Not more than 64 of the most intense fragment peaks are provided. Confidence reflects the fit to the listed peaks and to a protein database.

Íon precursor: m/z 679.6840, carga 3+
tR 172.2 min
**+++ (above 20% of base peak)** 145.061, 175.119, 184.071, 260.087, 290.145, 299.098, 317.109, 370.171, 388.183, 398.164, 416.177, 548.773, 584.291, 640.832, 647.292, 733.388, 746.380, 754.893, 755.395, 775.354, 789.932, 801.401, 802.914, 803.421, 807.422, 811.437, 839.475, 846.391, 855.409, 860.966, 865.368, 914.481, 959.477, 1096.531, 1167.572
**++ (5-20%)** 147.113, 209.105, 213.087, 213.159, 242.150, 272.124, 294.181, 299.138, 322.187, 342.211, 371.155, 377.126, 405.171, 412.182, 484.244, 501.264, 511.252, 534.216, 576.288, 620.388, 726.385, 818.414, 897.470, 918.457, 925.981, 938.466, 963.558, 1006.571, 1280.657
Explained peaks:
mz,ion
175.119,y(1)
290.145,y(2)
405.171,y(3)
534.216,y(4)
647.292,y(5)
775.354,y(6)
388.183,y(6)^2
846.391,y(7)
959.477,y(8)
1096.531,y(9)
548.773,y(9)^2
1167.572,y(10)
584.291,y(10)^2
1280.657,y(11)
640.832,y(11)^2
726.385,y(12)^2
754.893,y(13)^2
811.437,y(14)^2
860.966,y(15)^2
145.061,b(2)
317.109,b(4)
416.177,b(5)
746.380,y(13)-NH3^2
802.914,y(14)-NH3^2
184.071,b(3)-H2O
299.098,b(4)-H2O
398.164,b(5)-H2O
511.252,b(6)-H2O
209.105,int. AH
213.159,int. VL
242.150,int. QI
260.087,int. SGD
272.124,int. GDV
322.187,int. IAH
342.211,int. LGK(carb)
755.395,y(13)^2 M+1
803.421,y(14)-NH3^2 M+1
Top candidate: GSGDVLGK(carb)IAHLAQIEDDR
Certainty: 0.99
Mods: carbamylation on K8
Formula: C85H141N27O31
Mass error: +0.7 ppm
Explained intensity: 70%
Backbone bonds with an ion: 16 of 18
Protein's organism: Homo sapiens
Order not shown by the fragments: G1-S2, G3-D4

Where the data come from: The sample is from Homo sapiens. Experimental condition: strain: LoVo. The peptides come from proteins digested with trypsin. Fragmentation was carried out by HCD.